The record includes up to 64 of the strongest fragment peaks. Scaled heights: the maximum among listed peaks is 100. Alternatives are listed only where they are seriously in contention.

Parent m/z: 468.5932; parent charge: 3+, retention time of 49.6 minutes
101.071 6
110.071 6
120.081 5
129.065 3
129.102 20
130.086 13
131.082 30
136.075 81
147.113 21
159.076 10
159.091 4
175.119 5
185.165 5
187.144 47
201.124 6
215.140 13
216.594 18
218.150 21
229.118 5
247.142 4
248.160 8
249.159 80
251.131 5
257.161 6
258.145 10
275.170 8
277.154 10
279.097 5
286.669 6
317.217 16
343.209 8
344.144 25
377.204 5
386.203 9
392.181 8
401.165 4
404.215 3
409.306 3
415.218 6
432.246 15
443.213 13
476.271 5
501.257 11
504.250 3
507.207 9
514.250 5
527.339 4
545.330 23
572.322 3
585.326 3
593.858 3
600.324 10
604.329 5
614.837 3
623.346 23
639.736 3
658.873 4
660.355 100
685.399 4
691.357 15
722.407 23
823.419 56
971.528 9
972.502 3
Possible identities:
1. SAWRVISSIEQK, very strong
PTMs: none; Theoretical neutral mass: 1402.7569 Da; Precursor error: +0.6 ppm; Cleavages seen: 9 of 11; Order taken from the database: W3-R4, S8-I9
Explained peaks:
147.113	y1
275.170	y2
404.215	y3
604.329	y5
691.357	y6
623.346	y10(2+)
658.873	y11(2+)
159.076	b2
501.257	b4
251.131	b4(2+)
600.324	b5
129.102	y1-H2O
130.086	y1-NH3
257.161	y2-H2O
258.145	y2-NH3
386.203	y3-H2O
614.837	y10-NH3(2+)
131.082	a2
101.071	imm(Q)
159.091	imm(W)
Probable second peptide in the scan: LYDIDVAK, 2+, precursor 468.76. Ions: y2 218.150, b2 277.154, y3 317.217, b3 392.181, y4 432.246, y5 545.330, y6 660.355, y7 823.419

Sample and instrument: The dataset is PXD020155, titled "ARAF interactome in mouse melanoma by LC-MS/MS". The biological source of the sample is Mus musculus. Recorded for this sample: strain: NRAS-mutated mouse melanoma cells; material: cultured melanoma cells; medium: HAM F-12 with 10% fetal bovine serum; extract: anti-ARAF immunoprecipitation, on-bead tryptic digest. Enzymatic digestion was performed using trypsin. Instrument: Q Exactive HF-X; fragmentation: HCD.